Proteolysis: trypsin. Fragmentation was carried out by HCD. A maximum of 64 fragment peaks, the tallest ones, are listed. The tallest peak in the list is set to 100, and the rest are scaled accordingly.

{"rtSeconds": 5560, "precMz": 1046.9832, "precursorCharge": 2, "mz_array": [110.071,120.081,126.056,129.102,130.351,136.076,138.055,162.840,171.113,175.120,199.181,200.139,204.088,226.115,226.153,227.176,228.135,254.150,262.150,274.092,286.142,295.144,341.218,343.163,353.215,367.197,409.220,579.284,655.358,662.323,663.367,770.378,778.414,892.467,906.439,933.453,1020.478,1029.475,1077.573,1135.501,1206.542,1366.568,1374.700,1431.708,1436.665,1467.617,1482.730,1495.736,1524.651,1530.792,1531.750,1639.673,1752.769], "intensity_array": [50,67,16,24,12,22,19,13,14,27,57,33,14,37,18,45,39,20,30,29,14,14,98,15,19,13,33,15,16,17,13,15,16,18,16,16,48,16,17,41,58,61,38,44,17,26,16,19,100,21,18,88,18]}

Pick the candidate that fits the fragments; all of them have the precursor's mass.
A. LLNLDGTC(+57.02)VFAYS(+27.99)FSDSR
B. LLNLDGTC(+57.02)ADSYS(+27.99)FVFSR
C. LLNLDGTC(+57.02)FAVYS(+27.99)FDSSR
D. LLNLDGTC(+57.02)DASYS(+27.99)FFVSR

Answer: B
The b and y ions that match come to 10 for A, 16 for B, 10 for C and 14 for D.

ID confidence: 0.90
What each peak is: y1 (175.120), y2 (262.150), y3 (409.220), y5 (655.358), y6 (770.378), y7 (933.453), y8 (1020.478), y9 (1135.501), y10 (1206.542), y11 (1366.568), y12 (1467.617), y13 (1524.651), y14 (1639.673), y15 (1752.769), b2 (227.176), b3 (341.218), a2 (199.181), internal LN-CO (200.139), internal LN (228.135), internal LDG (286.142), internal NLD (343.163), F immonium (120.081), Y immonium (136.076)